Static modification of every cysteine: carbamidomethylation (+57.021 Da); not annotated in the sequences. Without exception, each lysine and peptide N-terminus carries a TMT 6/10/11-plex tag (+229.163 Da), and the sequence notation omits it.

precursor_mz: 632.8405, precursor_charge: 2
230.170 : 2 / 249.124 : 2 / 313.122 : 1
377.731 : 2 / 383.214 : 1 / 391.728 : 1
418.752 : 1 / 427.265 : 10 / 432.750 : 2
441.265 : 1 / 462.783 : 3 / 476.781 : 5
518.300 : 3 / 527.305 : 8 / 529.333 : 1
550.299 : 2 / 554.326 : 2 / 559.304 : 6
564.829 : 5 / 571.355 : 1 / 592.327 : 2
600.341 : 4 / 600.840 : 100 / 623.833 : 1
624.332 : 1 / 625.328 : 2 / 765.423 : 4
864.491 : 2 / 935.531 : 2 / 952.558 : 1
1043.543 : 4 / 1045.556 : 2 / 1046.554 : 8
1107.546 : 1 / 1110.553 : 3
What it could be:
1. ANRPNVAM(ox)F (confidence 90%)
Mods: oxidation on M8; Formula: C52[13C]4H90N15[15N]O15S; Calculated monoisotopic mass: 1263.6597 Da; Share of listed intensity explained: 66%; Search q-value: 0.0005; Source protein: 60S ribosomal protein L18a (CHLRE_01g047750v5, A8HN50); Species: Chlamydomonas reinhardtii; Observed mass: 1263.666 Da
Identified fragments: tag ion = 230.170, y2-64 = 249.124, y2 = 313.122, b5-17(2+) = 383.214, b5(2+) = 391.728, b6-17(2+) = 432.750, b6(2+) = 441.265, b7(2+) = 476.781, b8(2+) = 550.299, b3-17 = 554.326, b3 = 571.355, precursor-64(2+) = 600.840, precursor-18(2+) = 623.833, precursor-17(2+) = 624.332, b5-17 = 765.423, b6-17 = 864.491, b7-17 = 935.531, b7 = 952.558

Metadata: Organism of origin: Chlamydomonas reinhardtii. Experimental condition: material: extracellular vesicles from culture medium. Enzyme: trypsin. The spectra come from Orbitrap Fusion, and fragmentation was by HCD.